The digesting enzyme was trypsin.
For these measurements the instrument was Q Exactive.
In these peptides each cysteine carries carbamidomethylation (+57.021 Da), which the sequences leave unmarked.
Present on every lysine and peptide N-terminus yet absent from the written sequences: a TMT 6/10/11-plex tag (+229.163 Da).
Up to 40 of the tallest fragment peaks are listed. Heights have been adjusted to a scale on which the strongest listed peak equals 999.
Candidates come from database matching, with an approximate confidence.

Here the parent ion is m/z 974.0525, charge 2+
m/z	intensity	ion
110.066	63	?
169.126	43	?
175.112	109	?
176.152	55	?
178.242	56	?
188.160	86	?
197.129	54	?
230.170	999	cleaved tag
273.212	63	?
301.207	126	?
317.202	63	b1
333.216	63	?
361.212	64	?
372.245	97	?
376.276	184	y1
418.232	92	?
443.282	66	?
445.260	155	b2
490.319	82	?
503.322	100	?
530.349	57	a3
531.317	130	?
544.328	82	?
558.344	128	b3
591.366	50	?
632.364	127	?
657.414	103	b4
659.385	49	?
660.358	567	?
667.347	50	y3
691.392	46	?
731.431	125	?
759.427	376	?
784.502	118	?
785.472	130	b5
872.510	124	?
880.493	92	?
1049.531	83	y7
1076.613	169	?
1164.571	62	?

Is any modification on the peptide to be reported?
No reportable modification.

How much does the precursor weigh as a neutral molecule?
It comes to 1946.090 Da, via (m/z − 1.00728) × 2.

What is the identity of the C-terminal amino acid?
Lysine (K).

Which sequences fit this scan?
1) SQLVQLPVADCMK (0.90)